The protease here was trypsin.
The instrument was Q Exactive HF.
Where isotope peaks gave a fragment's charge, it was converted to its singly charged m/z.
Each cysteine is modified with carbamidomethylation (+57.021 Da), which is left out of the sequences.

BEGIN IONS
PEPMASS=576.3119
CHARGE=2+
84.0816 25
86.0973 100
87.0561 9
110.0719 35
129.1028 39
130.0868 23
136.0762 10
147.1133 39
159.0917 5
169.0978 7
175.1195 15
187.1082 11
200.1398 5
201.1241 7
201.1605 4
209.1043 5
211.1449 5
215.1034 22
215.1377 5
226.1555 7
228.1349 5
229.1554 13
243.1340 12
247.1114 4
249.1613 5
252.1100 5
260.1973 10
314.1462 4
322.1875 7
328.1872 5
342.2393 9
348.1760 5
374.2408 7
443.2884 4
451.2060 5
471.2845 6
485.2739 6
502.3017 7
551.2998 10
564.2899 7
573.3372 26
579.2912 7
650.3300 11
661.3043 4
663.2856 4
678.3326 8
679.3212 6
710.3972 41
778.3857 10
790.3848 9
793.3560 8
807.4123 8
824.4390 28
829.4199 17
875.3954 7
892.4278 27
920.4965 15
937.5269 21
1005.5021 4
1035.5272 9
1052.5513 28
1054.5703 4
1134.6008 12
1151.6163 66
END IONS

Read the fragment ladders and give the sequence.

With m/z 576.3119 and charge 2+, the precursor has a neutral mass of 1150.609 Da.

From a start of water plus a proton (19.018), the y ions read from the C-terminal end:
y1 147.1133: +128.0955 = K
y2 260.1973: +113.0840 = L/I
y3 374.2408: +114.0435 = N
y4 502.3017: +128.0609 = Q
y5 573.3372: +71.0355 = A
y6 710.3972: +137.0600 = H
y7 824.4390: +114.0418 = N
y8 937.5269: +113.0879 = L/I
y9 1052.5513: +115.0244 = D
Gap between the last y ion and the whole peptide (MH+): 99.07 = V

From a start of one proton (1.007), the b ions read from the N-terminal end:
b2 215.1034: +214.0961 = maybe D + V; order not shown
b3 328.1872: +113.0838 = L/I
b5 579.2912: +251.1040 = maybe H + N; order not shown
b6 650.3300: +71.0388 = A
b7 778.3857: +128.0557 = Q
b8 892.4278: +114.0421 = N
Beyond the last b ion, up to the whole peptide (MH+, less water): 241.18 = maybe K + L/I; order not shown

The spectrum is assigned to VDLNHAQNIK, calculated mass 1150.609 Da. The ladders do not distinguish L from I.

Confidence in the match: 0.99
Assignments:
m/z 147.1133: y1
m/z 260.1973: y2
m/z 374.2408: y3
m/z 502.3017: y4
m/z 573.3372: y5
m/z 710.3972: y6
m/z 824.4390: y7
m/z 937.5269: y8
m/z 1052.5513: y9
m/z 215.1034: b2
m/z 328.1872: b3
m/z 579.2912: b5
m/z 650.3300: b6
m/z 778.3857: b7
m/z 892.4278: b8
m/z 129.1028: y1-H2O
m/z 130.0868: y1-NH3
m/z 485.2739: y4-NH3
m/z 807.4123: y7-NH3
m/z 920.4965: y8-NH3
m/z 1035.5272: y9-NH3
m/z 875.3954: b8-NH3
m/z 187.1082: a2
m/z 1151.6163: parent
m/z 200.1398: internal-LN-CO
m/z 209.1043: internal-HA
m/z 228.1349: internal-LN
m/z 252.1100: internal-NH
m/z 314.1462: internal-AQN
m/z 451.2060: internal-NHAQ
m/z 84.0816: imm. K-NH3
m/z 86.0973: imm. L/I
m/z 87.0561: imm. N
m/z 110.0719: imm. H